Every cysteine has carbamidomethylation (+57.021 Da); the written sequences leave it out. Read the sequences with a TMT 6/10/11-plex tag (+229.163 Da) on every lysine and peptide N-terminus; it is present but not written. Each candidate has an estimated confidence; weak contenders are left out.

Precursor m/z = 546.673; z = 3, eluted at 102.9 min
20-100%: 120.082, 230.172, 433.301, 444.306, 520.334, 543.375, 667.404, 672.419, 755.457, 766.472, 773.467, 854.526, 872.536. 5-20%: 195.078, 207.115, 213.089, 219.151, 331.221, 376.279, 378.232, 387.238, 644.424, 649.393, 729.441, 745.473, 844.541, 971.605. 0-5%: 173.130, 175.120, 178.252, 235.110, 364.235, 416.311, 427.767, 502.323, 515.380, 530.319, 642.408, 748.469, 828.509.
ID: TLVETVVFSGK (confidence 0.99)
Monoisotopic mass: 1636.9806 Da
Bond coverage: 10 of 10
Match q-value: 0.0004
Taxon: Desulfitobacterium hafniense
Residues whose order the peaks leave open: none
Annotation:
Imm-F	120.082
FS-CO internal	207.115
intact tag	230.172
FS internal	235.110
b(1)+	331.221
y(1)+	376.279
a(2)+	416.311
y(2)+	433.301
b(2)+	444.306
y(3)-H2O+	502.323
a(3)+	515.380
y(3)+	520.334
b(3)+	543.375
a(4)+	644.424
y(4)-H2O+	649.393
y(4)+	667.404
b(4)+	672.419
a(5)+	745.473
y(5)-H2O+	748.469
b(5)-H2O+	755.457
y(5)+	766.472
b(5)+	773.467
a(6)+	844.541
b(6)-H2O+	854.526
b(6)+	872.536
b(7)+	971.605

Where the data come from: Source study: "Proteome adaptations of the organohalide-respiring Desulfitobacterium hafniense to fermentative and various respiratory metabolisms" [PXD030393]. The biological material was derived from Desulfitobacterium hafniense DCB-2. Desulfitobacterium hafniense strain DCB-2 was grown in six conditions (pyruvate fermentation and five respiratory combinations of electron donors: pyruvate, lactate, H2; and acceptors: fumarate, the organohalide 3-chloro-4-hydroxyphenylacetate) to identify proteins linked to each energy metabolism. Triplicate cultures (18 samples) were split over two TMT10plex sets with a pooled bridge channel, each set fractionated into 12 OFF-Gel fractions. Sample conditions: strain: DCB-2; material: cells; extract: OFF-Gel peptide fraction; fraction: 06. The protease used was trypsin. Instrument and fragmentation method: Orbitrap Fusion Lumos, HCD.